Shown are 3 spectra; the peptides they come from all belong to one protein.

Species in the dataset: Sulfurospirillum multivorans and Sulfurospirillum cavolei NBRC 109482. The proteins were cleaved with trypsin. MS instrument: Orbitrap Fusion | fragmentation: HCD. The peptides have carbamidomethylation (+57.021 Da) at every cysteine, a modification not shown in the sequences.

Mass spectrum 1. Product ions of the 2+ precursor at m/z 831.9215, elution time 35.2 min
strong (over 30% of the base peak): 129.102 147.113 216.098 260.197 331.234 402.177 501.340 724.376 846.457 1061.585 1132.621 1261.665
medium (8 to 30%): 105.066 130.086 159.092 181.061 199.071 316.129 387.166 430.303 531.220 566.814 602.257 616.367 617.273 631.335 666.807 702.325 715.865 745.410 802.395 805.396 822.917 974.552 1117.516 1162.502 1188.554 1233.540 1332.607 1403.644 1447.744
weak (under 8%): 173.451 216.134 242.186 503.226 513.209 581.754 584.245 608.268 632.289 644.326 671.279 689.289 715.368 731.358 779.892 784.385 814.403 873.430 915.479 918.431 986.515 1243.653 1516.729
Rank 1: SQWEASKTEDAVALK, 0.99
Fragment matches: 129.102 (y1-H2O+); 130.086 (y1-NH3+); 147.113 (y1+); 159.092 (Imm-W); 199.071 (b2-NH3+); 216.098 (b2+); 216.134 (SK internal); 242.186 (y2-H2O+); 260.197 (y2+); 316.129 (WE internal); 331.234 (y3+); 387.166 (WEA internal); 402.177 (b3+); 430.303 (y4+); 501.340 (y5+); 503.226 (a4+); 513.209 (b4-H2O+); 531.220 (b4+); 566.814 (y11++); 581.754 (b10++); 584.245 (b5-H2O+); 602.257 (b5+); 608.268 (b11-H2O++); 616.367 (y6+); 617.273 (b11++); 631.335 (y12++); 666.807 (b12++); 671.279 (b6-H2O+); 689.289 (b6+); 702.325 (b13++); 715.368 (y13-H2O++); 715.865 (y13-NH3++); 724.376 (y13++); 745.410 (y7+); 779.892 (y14-NH3++); 822.917 (prec-H2O++); 846.457 (y8+); 918.431 (b8+); 974.552 (y9+); 1061.585 (y10+); 1132.621 (y11+); 1162.502 (b10+); 1233.540 (b11+); 1243.653 (y12-H2O+); 1261.665 (y12+); 1332.607 (b12+); 1403.644 (b13+); 1447.744 (y13+); 1516.729 (b14+)

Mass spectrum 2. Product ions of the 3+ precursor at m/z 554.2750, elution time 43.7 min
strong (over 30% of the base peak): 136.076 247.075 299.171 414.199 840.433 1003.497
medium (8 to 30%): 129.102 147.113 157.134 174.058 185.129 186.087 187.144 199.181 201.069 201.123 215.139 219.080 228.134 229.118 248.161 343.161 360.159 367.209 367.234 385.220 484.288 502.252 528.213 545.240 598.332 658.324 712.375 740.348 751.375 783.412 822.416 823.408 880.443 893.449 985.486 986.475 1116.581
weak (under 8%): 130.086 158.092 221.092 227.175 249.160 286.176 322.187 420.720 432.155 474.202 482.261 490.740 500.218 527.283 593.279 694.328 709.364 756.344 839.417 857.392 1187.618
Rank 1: MDLNAIYGANNVHTK, 0.99
Fragment matches: 129.102 (y1-H2O+); 130.086 (y1-NH3+); 136.076 (Imm-Y); 147.113 (y1+); 157.134 (AI-CO internal); 158.092 (NA-CO internal); 185.129 (AI internal); 186.087 (NA internal); 201.123 (DL-CO internal); 219.080 (a2+); 221.092 (YG internal); 228.134 (LN internal); 229.118 (DL internal); 247.075 (b2+); 248.161 (y2+); 299.171 (LNA internal); 343.161 (DLN internal); 360.159 (b3+); 367.209 (y3-H2O+); 385.220 (y3+); 414.199 (DLNA internal); 420.720 (y8++); 474.202 (b4+); 484.288 (y4+); 502.252 (y9++); 528.213 (b5-NH3+); 545.240 (b5+); 598.332 (y5+); 658.324 (b6+); 712.375 (y6+); 783.412 (y7+); 822.416 (y8-H2O+); 823.408 (y8-NH3+); 840.433 (y8+); 985.486 (y9-H2O+); 986.475 (y9-NH3+); 1003.497 (y9+); 1116.581 (y10+); 1187.618 (y11+)

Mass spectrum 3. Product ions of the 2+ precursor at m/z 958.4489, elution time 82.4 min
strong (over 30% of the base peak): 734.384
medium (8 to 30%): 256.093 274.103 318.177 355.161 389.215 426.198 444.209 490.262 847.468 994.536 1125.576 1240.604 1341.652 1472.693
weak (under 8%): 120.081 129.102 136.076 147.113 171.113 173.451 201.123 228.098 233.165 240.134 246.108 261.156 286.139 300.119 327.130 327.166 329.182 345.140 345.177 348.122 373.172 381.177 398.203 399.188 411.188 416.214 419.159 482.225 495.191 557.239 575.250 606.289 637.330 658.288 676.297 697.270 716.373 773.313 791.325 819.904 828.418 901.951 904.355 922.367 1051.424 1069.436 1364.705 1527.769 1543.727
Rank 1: DGTVAMTDMFIPFTAGGGK, 0.99
Fragment matches: 120.081 (Imm-F); 129.102 (y1-H2O+); 147.113 (y1+); 171.113 (VA internal); 201.123 (TV internal); 246.108 (a3+); 256.093 (b3-H2O+); 261.156 (y3+); 274.103 (b3+); 318.177 (y4+); 329.182 (GTVA internal); 345.177 (a4+); 348.122 (MTD internal); 355.161 (b4-H2O+); 373.172 (b4+); 389.215 (y5+); 416.214 (a5+); 419.159 (AMTD internal); 426.198 (b5-H2O+); 444.209 (b5+); 490.262 (y6+); 495.191 (TDMF internal); 557.239 (b6-H2O+); 575.250 (b6+); 637.330 (y7+); 658.288 (b7-H2O+); 676.297 (b7+); 716.373 (y8-H2O+); 734.384 (y8+); 773.313 (b8-H2O+); 791.325 (b8+); 847.468 (y9+); 904.355 (b9-H2O+); 922.367 (b9+); 994.536 (y10+); 1051.424 (b10-H2O+); 1069.436 (b10+); 1125.576 (y11+); 1240.604 (y12+); 1341.652 (y13+); 1472.693 (y14+); 1543.727 (y15+)

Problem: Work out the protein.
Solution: ABC transporter substrate-binding protein (SMUL_2517, A0AA86AQ68, Sulfurospirillum multivorans).

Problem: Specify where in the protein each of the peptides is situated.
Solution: MDLNAIYGANNVHTK (22-36), DGTVAMTDMFIPFTAGGGK (74-92), SQWEASKTEDAVALK (256-270).

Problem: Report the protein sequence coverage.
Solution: Residue count: 49 covered of 319 total (15%).